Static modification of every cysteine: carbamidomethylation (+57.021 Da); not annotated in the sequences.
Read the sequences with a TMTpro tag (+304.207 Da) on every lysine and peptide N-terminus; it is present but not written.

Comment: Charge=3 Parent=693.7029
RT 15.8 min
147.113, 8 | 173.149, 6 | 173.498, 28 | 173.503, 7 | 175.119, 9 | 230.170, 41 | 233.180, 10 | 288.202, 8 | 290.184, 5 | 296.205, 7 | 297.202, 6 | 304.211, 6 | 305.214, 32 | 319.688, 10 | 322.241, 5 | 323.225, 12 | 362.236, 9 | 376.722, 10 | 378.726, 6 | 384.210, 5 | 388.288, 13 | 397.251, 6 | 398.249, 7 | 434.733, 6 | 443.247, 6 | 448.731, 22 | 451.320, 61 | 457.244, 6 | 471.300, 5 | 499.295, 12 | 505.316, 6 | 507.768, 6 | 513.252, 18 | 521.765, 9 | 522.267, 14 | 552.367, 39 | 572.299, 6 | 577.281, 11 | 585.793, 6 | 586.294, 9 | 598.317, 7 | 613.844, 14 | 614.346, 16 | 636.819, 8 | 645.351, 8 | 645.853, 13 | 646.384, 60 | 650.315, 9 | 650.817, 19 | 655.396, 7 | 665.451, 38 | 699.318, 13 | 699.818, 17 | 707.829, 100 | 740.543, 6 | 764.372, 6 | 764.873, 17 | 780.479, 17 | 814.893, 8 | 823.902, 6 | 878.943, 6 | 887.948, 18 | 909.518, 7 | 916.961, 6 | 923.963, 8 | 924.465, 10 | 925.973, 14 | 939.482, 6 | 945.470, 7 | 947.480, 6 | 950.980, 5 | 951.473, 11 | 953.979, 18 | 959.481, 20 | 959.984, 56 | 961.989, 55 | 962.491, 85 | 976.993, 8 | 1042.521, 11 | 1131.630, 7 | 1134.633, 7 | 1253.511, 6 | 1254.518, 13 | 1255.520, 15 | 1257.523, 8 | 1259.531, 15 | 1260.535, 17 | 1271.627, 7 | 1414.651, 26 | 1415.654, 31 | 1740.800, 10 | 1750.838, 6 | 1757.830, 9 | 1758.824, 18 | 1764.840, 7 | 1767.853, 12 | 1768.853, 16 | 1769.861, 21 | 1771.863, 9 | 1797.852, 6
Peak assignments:
mz,ion
707.829,b9^2
451.320,y1
552.367,y2
665.451,y3
305.214,cleaved tag
1415.654,b9+i
1414.651,b9
448.731,b5-17^2
513.252,b6-17^2
780.479,y4
699.818,b9-17^2+i
699.318,b9-17^2
499.295,b2
1042.521,b6
577.281,b7-17^2
319.688,b3-17^2
521.765,b6^2
362.236,b1
650.315,b8^2
814.893,b11^2
909.518,y5
655.396,b3
457.244,b5^2
764.372,b10^2
585.793,b7^2
471.300,a2
384.210,b4-17^2
Sequence: GHREEEQEDLTK (99%)
Modifications: only the fixed ones
Molecular formula: C75[13C]14H145N21[15N]4O31
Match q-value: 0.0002
Neutral mass: 2078.087 Da
Stretches of unproven order: none

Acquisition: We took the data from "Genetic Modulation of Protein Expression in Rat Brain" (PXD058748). Sample from Rattus norvegicus. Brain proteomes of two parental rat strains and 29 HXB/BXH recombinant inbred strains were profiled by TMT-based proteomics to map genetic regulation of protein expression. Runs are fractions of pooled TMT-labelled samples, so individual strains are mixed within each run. Sample conditions: material: whole brain. The digest was prepared with trypsin. Fragmentation by HCD; spectra measured on Orbitrap Fusion.